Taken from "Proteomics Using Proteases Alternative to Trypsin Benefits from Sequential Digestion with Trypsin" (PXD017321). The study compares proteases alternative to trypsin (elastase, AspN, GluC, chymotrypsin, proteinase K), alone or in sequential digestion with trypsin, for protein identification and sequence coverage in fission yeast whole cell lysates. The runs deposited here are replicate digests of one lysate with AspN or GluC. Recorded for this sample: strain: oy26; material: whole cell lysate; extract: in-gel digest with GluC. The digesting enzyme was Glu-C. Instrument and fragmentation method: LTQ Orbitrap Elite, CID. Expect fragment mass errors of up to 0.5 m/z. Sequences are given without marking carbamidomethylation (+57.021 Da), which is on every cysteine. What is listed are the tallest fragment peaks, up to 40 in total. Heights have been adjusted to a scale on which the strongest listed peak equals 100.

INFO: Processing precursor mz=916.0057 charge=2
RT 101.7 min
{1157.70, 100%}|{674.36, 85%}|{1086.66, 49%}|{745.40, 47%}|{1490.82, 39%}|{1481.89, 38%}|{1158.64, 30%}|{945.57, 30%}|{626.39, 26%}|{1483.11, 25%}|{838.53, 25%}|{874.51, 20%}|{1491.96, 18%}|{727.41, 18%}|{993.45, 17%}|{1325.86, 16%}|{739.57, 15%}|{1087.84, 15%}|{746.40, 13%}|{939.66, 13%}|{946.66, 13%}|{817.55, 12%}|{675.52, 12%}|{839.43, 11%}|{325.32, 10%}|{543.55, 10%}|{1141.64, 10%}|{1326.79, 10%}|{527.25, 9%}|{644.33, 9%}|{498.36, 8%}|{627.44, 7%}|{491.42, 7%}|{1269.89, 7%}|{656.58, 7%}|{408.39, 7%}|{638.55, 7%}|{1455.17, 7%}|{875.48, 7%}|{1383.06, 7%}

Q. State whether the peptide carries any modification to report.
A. No reportable modification.

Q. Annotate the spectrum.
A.
y7+ 674.36
y8+ +A 745.40
y10+ +TF 993.45
y15+ 1490.82
b6+ 626.39
b7+ +I 739.57
b8+ +V 838.53
b9+ +T 939.66
b10+ +F 1086.66
b11+ +A 1157.70
b13+ +PA 1325.86
b15+ +GV 1481.89
y8-H2O+ 727.41
y9-H2O+ 874.51
b6+ isotope 627.44
y7+ isotope 675.52
y8+ isotope 746.40
b8+ isotope 839.43
y9-H2O+ isotope 875.48
b10+ isotope 1087.84
b11+ isotope 1158.64
b13+ isotope 1326.79
y15+ isotope 1491.96

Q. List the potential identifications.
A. VIKPGMIVTFAPAGVTTE (0.99)

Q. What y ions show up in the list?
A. y7, y8, y10 and y15.